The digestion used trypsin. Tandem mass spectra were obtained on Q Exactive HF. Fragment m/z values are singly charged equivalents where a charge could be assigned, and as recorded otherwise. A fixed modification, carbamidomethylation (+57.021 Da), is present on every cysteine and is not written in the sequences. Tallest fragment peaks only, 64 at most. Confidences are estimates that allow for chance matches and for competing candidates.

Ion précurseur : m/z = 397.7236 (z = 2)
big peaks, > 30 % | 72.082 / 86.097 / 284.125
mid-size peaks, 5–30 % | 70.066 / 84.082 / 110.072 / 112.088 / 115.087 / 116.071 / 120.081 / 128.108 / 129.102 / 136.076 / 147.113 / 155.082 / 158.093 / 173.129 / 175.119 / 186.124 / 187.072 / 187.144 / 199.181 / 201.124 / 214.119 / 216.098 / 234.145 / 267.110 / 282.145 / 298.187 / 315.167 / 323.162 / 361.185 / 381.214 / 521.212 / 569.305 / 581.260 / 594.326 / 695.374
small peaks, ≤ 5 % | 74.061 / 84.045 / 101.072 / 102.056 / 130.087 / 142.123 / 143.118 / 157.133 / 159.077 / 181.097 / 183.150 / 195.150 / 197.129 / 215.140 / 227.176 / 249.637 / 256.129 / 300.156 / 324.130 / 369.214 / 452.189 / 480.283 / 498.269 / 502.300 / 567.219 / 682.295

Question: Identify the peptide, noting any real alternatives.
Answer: VTNVFSK
Estimated confidence: confident, 99%

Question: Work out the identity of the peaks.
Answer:
imm(V)	72.082
a2	173.129
y3	381.214
y6	695.374
y5	594.326
y2	234.145
b3	315.167
b2	201.124
y1	147.113
imm(K-NH3)	84.082
y1-H2O	129.102
imm(F)	120.081
internal-NVF	361.185
imm(T)	74.061
y1-NH3	130.087
y4	480.283

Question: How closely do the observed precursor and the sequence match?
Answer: The theoretical value, m/z 397.7240, yields a relative error of -1.0 ppm.

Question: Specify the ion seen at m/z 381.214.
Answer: The ion y3 gives the peak at m/z 381.214; it corresponds to the last 3 residues (FSK), charge 1+.